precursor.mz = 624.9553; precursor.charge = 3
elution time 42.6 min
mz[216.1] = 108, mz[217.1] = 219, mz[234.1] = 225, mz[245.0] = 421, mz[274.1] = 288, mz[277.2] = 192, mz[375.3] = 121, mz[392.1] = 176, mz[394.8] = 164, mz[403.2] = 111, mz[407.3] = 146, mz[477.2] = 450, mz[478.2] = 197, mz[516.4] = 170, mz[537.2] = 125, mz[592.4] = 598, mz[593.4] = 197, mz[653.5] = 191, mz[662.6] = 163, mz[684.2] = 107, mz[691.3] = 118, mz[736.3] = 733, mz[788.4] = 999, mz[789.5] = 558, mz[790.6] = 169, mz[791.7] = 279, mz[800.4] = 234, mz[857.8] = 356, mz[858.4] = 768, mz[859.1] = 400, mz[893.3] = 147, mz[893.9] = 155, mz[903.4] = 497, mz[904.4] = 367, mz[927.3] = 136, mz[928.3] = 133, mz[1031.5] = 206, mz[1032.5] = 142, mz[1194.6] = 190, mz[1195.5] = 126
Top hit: SADEFEYKDPVDGSVSK
Est. probability: 99%
PTMs: none
Elemental formula: C81H121N19O32
Calculated mass: 1871.8425 Da
Error: +0.8 ppm
Share of listed intensity explained: 70%
Cleavages seen: 13 of 16
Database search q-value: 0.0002
Neutral mass: 1871.844 Da
Peptide ends: one end was not made by the enzyme
Identified fragments: 216.1 y2-H2O | 217.1 y2-NH3 | 234.1 y2 | 274.1 b3 | 394.8 y8 2+ | 403.2 b4 | 477.2 y5 | 478.2 y5 isotope | 516.4 y10 2+ | 592.4 y6 | 593.4 y6 isotope | 653.5 y12-H2O 2+ | 662.6 y12 2+ | 691.3 y7 | 736.3 y13 2+ | 788.4 y8 | 789.5 y8 isotope | 800.4 y14 2+ | 857.8 y15 2+ | 893.9 y16 2+ | 903.4 y9 | 904.4 y9 isotope | 1031.5 y10 | 1032.5 y10 isotope | 1194.6 y11 | 1195.5 y11 isotope

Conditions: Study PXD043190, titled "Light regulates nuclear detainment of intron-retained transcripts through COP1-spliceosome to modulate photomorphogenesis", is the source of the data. The biological source of the sample is Arabidopsis thaliana. The sample: genotype: DCS6 overexpression (YFP tag); treatment: immunoprecipitation bait DCS6 (YFP tag). Protein cleavage by trypsin. Fragmentation by HCD; spectra measured on Orbitrap Fusion. Expect fragment mass errors of up to 0.5 m/z.